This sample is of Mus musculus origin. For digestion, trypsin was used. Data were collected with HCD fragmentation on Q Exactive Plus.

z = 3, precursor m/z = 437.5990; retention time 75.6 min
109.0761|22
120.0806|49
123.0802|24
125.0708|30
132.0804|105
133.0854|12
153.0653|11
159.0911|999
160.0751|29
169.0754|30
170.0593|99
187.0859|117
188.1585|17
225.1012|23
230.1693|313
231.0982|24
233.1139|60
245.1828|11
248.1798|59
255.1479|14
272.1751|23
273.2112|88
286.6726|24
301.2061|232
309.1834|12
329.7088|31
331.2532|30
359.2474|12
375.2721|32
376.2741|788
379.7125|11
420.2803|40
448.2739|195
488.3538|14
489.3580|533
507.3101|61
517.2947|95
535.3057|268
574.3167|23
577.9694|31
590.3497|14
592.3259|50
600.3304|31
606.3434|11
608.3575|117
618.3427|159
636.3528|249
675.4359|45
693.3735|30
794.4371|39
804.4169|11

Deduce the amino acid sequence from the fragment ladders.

Precursor m/z 437.5990, charge 3+, neutral mass 1309.775 Da.

y ions in order from the C-terminus, measured from water plus a proton (19.018):
y1 376.2741: +357.2563 = K(+229.16)
y2 489.3580: +113.0839 = L/I
y3 675.4359: +186.0779 = W
The gap from the last y ion to the whole peptide (MH+) is 635.35, which corresponds to an unassigned stretch

Start at 1.007 (a proton) and follow the b series from the N-terminus:
b1 301.2061: +300.1988 = A with the terminal +229.16
b2 448.2739: +147.0678 = F
b3 535.3057: +87.0318 = S
b4 636.3528: +101.0471 = T
Whole peptide (MH+, less water) minus the last b ion: 656.42 = an unassigned stretch

The matched peptide is (+229.16)-AFSTWLK(+229.16), calculated mass 1309.780 Da. The steps do not tell L from I, so the letters chosen there are not shown by the ladders.

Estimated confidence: 98%
Interpreted peaks: 376.2741: y1, 489.3580: y2, 245.1828: y2^2, 675.4359: y3, 301.2061: b1, 448.2739: b2, 535.3057: b3, 636.3528: b4, 359.2474: y1-17, 329.7088: y3-17^2, 517.2947: b3-18, 618.3427: b4-18, 804.4169: b5-18, 273.2112: a1, 420.2803: a2, 507.3101: a3, 608.3575: a4, 120.0806: imm. F, 159.0911: imm. W, 230.1693: whole tag